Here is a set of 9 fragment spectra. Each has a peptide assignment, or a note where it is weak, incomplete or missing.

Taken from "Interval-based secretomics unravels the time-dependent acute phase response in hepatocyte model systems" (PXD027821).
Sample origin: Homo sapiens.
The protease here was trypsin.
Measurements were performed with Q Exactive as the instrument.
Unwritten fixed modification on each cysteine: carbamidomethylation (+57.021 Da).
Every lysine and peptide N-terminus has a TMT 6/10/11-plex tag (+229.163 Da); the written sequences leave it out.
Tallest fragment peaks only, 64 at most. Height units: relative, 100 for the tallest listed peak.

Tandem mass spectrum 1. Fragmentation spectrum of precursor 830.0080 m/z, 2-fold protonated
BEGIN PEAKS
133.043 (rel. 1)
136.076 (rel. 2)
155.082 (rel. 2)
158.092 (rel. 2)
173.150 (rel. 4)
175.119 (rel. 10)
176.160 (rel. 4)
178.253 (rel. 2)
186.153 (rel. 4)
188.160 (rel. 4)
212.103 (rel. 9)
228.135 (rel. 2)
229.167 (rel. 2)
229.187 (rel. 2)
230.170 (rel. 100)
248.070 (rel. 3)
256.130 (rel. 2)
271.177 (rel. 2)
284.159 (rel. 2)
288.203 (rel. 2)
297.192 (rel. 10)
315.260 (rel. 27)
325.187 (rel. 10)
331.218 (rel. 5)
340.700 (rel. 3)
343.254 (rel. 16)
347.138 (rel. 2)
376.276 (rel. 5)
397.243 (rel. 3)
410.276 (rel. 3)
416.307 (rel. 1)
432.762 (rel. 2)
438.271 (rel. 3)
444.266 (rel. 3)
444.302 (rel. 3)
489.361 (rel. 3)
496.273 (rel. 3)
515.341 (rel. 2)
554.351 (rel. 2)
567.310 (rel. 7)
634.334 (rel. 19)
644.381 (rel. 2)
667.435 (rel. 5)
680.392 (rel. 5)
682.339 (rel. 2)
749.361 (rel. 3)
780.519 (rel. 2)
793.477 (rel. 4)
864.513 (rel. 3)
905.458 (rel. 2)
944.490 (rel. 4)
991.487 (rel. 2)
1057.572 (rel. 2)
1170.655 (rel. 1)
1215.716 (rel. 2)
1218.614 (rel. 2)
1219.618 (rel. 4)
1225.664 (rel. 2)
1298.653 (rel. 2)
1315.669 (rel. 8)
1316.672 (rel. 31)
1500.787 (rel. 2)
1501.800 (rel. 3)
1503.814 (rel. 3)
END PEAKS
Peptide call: TIAEGENLLLK [good]
Elemental formula: C69[13C]8H133N15[15N]2O22
Calculated mass: 1658.0020 Da
Neutral mass: 1658.001 Da
Fragment ions: whole tag (230.170); b(1) (331.218); y(1) (376.276); a(2) (416.307); b(2) (444.302); y(2) (489.361); b(3) (515.341); b(4) (644.381); b(7) (944.490); b(8) (1057.572); b(9) (1170.655); y(9) (1215.716)

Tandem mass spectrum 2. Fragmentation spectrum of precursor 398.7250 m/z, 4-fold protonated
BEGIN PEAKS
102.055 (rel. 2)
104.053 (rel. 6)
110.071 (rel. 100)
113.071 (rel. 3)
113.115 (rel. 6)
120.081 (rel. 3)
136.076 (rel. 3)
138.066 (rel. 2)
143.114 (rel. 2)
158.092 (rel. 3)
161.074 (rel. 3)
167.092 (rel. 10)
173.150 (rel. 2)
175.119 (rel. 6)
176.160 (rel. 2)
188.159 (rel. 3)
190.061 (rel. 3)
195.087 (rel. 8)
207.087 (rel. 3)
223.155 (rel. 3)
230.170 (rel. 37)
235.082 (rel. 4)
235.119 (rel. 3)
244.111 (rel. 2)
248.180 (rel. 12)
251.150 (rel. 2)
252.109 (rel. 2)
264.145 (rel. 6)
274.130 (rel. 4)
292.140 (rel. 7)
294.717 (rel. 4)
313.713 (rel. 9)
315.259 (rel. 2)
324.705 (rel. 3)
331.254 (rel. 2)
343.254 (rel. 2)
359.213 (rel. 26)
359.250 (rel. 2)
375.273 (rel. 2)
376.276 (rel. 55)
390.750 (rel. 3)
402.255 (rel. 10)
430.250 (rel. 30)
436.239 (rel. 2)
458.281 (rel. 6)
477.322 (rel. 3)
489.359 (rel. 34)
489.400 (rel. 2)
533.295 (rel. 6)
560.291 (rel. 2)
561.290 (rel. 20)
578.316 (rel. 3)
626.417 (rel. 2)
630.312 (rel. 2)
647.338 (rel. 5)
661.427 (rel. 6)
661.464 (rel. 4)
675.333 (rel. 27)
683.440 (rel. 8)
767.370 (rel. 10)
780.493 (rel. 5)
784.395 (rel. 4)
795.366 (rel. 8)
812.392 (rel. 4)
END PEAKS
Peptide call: EAMNHPGHLK [firm]
Elemental formula: C64[13C]8H116N18[15N]2O18S
Calculated mass: 1590.8706 Da
Neutral mass: 1590.871 Da
Fragment ions: imm(E) (102.055); imm(M) (104.053); imm(H) (110.071); int(GH-CO) (167.092); int(GH) (195.087); int(HL-CO) (223.155); whole tag (230.170); int(HP) (235.119); int(HL) (251.150); int(NH) (252.109); int(HPG) (292.140); y(3)++ (313.713); b(1) (359.213); y(1)-NH3 (359.250); y(1) (376.276); y(5)++ (390.750); a(2) (402.255); b(2) (430.250); y(2) (489.359); a(3) (533.295); b(3) (561.290); y(3) (626.417); a(4) (647.338); b(4) (675.333); y(4) (683.440); y(5) (780.493); a(5) (784.395); b(5)-NH3 (795.366); b(5) (812.392)

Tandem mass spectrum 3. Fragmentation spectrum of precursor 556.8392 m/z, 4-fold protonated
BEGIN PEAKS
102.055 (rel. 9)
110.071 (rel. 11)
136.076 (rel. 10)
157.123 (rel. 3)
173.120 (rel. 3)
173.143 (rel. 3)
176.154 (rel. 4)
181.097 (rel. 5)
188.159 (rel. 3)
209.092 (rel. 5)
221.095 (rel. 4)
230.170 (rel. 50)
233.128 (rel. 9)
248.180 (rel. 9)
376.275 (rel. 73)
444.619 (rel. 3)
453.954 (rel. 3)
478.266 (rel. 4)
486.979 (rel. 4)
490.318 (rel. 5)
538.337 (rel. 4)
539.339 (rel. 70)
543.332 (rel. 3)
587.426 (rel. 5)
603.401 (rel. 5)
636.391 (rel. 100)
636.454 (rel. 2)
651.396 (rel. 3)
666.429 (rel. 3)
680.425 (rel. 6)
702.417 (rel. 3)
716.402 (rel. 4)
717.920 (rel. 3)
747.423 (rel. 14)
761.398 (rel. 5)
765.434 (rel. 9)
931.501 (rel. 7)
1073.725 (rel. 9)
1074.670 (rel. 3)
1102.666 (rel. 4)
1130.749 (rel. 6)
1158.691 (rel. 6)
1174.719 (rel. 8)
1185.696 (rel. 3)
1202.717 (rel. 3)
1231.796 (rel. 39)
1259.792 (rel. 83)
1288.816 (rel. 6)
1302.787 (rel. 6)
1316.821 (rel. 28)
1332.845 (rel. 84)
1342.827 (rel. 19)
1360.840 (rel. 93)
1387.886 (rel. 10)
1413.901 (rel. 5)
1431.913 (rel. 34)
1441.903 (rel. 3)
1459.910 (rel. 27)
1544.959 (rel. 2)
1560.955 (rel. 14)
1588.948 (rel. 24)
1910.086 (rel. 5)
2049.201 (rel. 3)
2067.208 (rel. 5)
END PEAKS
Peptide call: KKEGETVEPYK [firm]
Elemental formula: C90[13C]16H174N18[15N]4O28
Calculated mass: 2223.3286 Da
Neutral mass: 2223.328 Da
Fragment ions: imm(E) (102.055); imm(Y) (136.076); whole tag (230.170); y(1) (376.275); y(2) (539.339); b(1) (587.426); y(3) (636.391); y(4)-H2O (747.423); y(4) (765.434); b(3) (1073.725); b(4) (1130.749); a(5) (1231.796); b(5) (1259.792); a(6) (1332.845); b(6)-H2O (1342.827); b(6) (1360.840); a(7) (1431.913); b(7)-H2O (1441.903); b(7) (1459.910); a(8) (1560.955); b(8) (1588.948)

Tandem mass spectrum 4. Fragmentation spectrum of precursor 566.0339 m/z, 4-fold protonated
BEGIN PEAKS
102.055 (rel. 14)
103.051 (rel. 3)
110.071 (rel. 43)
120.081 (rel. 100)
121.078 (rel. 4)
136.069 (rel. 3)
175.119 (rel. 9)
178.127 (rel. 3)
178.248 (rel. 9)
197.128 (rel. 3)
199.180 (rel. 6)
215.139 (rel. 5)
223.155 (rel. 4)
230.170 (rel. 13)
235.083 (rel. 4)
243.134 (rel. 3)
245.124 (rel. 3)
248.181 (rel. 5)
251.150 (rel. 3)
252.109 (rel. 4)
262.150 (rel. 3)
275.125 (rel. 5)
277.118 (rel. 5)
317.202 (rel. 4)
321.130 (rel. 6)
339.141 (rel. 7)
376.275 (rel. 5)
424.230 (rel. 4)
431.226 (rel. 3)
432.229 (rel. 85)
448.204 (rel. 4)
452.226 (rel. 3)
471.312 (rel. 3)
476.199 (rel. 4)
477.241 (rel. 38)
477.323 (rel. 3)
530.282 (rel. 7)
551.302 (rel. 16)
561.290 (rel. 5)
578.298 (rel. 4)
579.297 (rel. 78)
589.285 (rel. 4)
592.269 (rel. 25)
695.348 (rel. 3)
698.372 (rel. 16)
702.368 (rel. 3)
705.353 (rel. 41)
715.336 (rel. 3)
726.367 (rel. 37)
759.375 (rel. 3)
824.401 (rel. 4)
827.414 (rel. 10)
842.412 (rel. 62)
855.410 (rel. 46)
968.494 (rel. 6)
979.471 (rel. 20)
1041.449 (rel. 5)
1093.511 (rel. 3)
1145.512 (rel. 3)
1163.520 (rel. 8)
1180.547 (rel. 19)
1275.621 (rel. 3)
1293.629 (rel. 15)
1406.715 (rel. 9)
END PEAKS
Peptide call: SDFFELLSNHHLDSQSR [firm]
Elemental formula: C96[13C]4H150N27[15N]O32
Calculated mass: 2260.1075 Da
Neutral mass: 2260.106 Da
Fragment ions: imm(E) (102.055); imm(H) (110.071); imm(F) (120.081); y(1) (175.119); int(EL-CO) (215.139); int(HL-CO) (223.155); whole tag (230.170); int(EL) (243.134); y(2)-NH3 (245.124); int(HL) (251.150); int(NH) (252.109); y(2) (262.150); int(HH) (275.125); int(FE) (277.118); b(1) (317.202); int(SNH-H2O) (321.130); int(SNH) (339.141); b(2) (432.229); int(LSNH) (452.226); int(SNHH) (476.199); y(4) (477.241); a(3) (551.302); b(3)-H2O (561.290); b(3) (579.297); y(5) (592.269); y(12)-NH3++ (695.348); a(4) (698.372); y(6) (705.353); b(4) (726.367); y(13)-H2O++ (759.375); y(7)-H2O (824.401); a(5) (827.414); y(7) (842.412); b(5) (855.410); b(6) (968.494); y(8) (979.471); y(9) (1093.511); y(10)-NH3 (1163.520); y(10) (1180.547); y(11)-H2O (1275.621); y(11) (1293.629); y(12) (1406.715)

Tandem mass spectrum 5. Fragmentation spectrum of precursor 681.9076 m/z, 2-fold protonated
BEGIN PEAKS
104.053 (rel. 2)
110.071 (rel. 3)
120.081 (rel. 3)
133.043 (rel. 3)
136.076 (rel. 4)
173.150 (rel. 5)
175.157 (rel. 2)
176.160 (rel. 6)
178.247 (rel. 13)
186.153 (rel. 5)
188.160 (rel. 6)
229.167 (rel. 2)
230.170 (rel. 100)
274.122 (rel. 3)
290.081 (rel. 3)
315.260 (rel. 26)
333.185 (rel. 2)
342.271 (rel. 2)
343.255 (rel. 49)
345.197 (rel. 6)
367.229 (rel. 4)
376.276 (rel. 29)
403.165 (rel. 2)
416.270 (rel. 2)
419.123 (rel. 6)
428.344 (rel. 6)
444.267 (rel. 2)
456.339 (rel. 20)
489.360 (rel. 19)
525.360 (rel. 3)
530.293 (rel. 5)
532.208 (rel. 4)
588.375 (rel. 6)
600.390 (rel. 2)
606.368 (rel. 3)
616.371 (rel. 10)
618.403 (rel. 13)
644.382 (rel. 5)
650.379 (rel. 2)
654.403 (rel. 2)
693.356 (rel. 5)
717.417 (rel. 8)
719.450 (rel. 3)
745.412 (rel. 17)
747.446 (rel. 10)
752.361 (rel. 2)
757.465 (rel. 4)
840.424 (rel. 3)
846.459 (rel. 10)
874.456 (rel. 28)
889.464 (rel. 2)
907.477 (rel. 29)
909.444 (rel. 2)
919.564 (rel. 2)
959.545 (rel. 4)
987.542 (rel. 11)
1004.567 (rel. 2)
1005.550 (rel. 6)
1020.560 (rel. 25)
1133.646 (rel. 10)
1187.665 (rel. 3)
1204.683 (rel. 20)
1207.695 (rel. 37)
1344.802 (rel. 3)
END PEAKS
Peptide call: LLCEELK [tentative]; LICEELK [tentative]
Neutral mass: 1361.801 Da
Fragment ions under the best match: imm(C(cam)) (133.043); whole tag (230.170); int(LC) (274.122); int(CE) (290.081); a(1) (315.260); b(1) (343.255); y(1) (376.276); int(LCE) (403.165); int(CEE) (419.123); a(2) (428.344); b(2) (456.339); y(2) (489.360); int(LCEE) (532.208); a(3) (588.375); y(3)-H2O (600.390); b(3) (616.371); y(3) (618.403); a(4) (717.417); b(4) (745.412); y(4) (747.446); a(5) (846.459); b(5) (874.456); y(5)-H2O (889.464); y(5) (907.477); a(6) (959.545); b(6) (987.542); y(6) (1020.560)

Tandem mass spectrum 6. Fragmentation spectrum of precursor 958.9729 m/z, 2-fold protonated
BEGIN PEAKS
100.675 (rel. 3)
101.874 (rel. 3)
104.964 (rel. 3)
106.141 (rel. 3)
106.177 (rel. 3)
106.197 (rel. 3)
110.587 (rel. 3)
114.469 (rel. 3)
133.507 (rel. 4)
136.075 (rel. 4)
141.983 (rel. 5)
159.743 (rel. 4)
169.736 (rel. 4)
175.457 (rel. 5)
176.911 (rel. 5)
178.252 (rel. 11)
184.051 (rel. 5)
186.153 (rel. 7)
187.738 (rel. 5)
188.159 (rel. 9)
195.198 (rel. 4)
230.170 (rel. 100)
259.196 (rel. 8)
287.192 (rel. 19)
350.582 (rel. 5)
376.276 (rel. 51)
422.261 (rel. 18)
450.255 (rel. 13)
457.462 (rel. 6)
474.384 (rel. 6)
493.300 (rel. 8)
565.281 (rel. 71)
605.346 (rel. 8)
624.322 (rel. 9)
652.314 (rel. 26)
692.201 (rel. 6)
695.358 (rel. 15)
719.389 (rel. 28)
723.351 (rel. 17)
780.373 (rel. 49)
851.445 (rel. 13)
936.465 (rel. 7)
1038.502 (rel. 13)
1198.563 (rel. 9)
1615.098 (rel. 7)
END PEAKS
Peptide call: GYDSAGVGFDGGNDK [firm]
Elemental formula: C77[13C]8H127N19[15N]2O29
Calculated mass: 1915.9318 Da
Neutral mass: 1915.931 Da
Fragment ions: imm(Y) (136.075); whole tag (230.170); a(1) (259.196); b(1) (287.192); y(1) (376.276); a(2) (422.261); b(2) (450.255); b(3) (565.281); y(3) (605.346); a(4) (624.322); b(4) (652.314); a(5) (695.358); y(5) (719.389); b(5) (723.351); b(6) (780.373); b(8) (936.465); y(8) (1038.502); b(10) (1198.563)

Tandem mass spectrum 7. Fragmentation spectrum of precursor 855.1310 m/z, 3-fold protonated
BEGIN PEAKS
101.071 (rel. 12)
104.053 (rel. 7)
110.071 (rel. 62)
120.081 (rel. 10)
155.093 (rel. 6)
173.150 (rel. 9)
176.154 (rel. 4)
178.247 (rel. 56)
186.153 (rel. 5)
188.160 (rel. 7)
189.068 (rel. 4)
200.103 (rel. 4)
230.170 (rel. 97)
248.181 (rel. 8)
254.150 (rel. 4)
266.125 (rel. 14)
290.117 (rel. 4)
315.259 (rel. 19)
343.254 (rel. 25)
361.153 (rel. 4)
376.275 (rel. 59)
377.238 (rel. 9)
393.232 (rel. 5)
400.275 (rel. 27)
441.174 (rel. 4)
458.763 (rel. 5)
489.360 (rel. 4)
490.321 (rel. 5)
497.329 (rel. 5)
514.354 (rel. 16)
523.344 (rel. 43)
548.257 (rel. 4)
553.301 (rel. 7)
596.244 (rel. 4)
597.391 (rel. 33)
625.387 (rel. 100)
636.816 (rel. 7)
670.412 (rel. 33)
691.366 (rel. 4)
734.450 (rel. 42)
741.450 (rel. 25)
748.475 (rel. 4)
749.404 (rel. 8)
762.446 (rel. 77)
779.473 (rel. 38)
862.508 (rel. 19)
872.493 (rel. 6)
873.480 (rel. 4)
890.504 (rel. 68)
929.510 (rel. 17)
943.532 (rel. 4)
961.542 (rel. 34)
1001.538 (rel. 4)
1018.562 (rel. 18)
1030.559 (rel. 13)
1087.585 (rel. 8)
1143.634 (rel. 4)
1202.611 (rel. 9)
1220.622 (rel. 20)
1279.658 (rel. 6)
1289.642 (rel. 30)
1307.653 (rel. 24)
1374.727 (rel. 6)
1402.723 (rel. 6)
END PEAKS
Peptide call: IGPQHQAGSDSLLTGMAFFK [firm]
Elemental formula: C110[13C]8H185N27[15N]2O32S
Calculated mass: 2562.3670 Da
Neutral mass: 2562.371 Da
Fragment ions: imm(Q) (101.071); imm(M) (104.053); imm(H) (110.071); imm(F) (120.081); int(GM) (189.068); int(QA) (200.103); whole tag (230.170); int(QH) (266.125); int(TGM) (290.117); a(1) (315.259); b(1) (343.254); int(TGMA) (361.153); y(1) (376.275); b(2) (400.275); b(3) (497.329); y(2) (523.344); b(9)++ (553.301); a(4) (597.391); b(4) (625.387); y(3) (670.412); a(5) (734.450); y(4) (741.450); b(5) (762.446); a(6) (862.508); y(5) (872.493); b(6)-NH3 (873.480); b(6) (890.504); y(6) (929.510); b(7)-H2O (943.532); b(7) (961.542); b(8)-NH3 (1001.538); b(8) (1018.562); y(7) (1030.559); b(9)-H2O (1087.585); y(8) (1143.634); b(10)-H2O (1202.611); b(10) (1220.622); a(11) (1279.658); b(11)-H2O (1289.642); b(11) (1307.653); b(12)-H2O (1402.723)

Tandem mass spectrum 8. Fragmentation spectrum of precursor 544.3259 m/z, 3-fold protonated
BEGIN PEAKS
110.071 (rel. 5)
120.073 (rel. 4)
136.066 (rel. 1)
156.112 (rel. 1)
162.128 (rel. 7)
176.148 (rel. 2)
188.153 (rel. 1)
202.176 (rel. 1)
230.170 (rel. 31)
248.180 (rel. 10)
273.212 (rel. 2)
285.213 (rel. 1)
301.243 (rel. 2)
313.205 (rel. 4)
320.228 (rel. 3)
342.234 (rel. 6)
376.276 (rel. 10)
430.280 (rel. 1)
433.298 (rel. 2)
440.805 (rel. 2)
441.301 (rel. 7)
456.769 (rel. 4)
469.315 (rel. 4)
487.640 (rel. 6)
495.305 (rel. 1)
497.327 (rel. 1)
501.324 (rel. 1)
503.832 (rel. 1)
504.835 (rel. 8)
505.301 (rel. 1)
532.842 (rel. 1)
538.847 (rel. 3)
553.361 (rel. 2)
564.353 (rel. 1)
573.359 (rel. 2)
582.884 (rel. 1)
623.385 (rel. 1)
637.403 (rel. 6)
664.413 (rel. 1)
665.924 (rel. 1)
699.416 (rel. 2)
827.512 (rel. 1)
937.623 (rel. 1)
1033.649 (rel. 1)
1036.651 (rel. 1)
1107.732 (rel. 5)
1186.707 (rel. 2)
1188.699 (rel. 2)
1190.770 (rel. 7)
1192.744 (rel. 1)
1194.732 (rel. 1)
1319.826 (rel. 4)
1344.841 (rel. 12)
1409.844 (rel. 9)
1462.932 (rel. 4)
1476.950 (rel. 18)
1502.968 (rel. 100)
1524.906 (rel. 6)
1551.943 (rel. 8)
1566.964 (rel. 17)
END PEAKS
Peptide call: M(+15.99)M(+15.99)VAGFKK [good]
Elemental formula: C65[13C]12H130N13[15N]3O17S2
Calculated mass: 1629.9555 Da
Neutral mass: 1629.956 Da
Fragment ions: whole tag (230.170); y(1) (376.276); y(3)++ (440.805); y(4)++ (469.315); y(5)++ (504.835); y(4) (937.623); y(6) (1107.732); y(7)-CH4SO (1190.770)

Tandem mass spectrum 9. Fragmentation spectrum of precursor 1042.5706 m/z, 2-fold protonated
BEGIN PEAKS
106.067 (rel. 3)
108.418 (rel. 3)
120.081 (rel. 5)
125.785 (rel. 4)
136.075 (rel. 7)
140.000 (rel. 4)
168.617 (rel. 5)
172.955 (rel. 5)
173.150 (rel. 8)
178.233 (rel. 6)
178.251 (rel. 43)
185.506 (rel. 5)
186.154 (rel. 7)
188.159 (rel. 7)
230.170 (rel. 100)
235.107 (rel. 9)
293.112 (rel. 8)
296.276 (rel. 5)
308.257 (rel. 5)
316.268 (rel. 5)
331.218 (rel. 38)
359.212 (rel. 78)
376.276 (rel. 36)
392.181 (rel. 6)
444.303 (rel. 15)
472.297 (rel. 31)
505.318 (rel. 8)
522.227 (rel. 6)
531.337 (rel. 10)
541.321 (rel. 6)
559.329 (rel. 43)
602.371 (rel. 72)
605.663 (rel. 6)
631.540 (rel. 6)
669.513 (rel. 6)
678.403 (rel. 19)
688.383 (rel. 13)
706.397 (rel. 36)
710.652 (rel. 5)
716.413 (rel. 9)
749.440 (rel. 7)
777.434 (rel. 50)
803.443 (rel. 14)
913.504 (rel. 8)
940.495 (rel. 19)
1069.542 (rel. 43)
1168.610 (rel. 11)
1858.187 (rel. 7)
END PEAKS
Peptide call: EISFAYEVLSNPEK [firm]
Elemental formula: C90[13C]8H152N18[15N]2O29
Calculated mass: 2083.1243 Da
Neutral mass: 2083.127 Da
Fragment ions: imm(F) (120.081); imm(Y) (136.075); whole tag (230.170); int(SF) (235.107); int(YE) (293.112); a(1) (331.218); b(1) (359.212); y(1) (376.276); int(YEV) (392.181); a(2) (444.303); b(2) (472.297); y(2) (505.318); a(3) (531.337); b(3)-H2O (541.321); b(3) (559.329); y(3) (602.371); a(4) (678.403); b(4)-H2O (688.383); b(4) (706.397); y(4) (716.413); a(5) (749.440); b(5) (777.434); y(5) (803.443); b(6) (940.495); b(7) (1069.542); b(8) (1168.610)